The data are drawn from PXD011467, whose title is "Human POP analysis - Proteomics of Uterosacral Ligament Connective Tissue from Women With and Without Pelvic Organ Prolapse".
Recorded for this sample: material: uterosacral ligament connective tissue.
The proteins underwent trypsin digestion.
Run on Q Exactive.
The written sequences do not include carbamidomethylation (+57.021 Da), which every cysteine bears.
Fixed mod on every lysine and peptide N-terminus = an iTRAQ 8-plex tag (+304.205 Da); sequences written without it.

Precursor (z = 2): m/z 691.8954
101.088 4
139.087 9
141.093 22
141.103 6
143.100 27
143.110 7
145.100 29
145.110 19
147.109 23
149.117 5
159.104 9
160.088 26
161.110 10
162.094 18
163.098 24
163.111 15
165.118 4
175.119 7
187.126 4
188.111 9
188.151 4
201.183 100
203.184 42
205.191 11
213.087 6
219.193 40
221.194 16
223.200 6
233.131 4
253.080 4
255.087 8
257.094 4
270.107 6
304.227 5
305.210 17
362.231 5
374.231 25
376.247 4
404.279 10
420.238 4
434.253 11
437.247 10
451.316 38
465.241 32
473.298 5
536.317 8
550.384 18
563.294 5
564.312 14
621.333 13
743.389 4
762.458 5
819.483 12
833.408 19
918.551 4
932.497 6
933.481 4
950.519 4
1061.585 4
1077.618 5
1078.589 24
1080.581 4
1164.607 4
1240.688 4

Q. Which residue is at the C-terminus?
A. Lysine, written K.

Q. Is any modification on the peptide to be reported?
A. No.

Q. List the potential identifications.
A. CVGPDVK, probability 98%

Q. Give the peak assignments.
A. [(451.316, "y1"), (550.384, "y2"), (762.458, "y4"), (819.483, "y5"), (918.551, "y6"), (465.241, "b1"), (564.312, "b2"), (621.333, "b3"), (833.408, "b5"), (437.247, "a1"), (536.317, "a2"), (270.107, "int GPD"), (305.210, "tag ion")]

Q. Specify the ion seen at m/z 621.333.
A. Assignment for m/z 621.333: b3, i.e. the first 3 residues (CVG), charge 1+.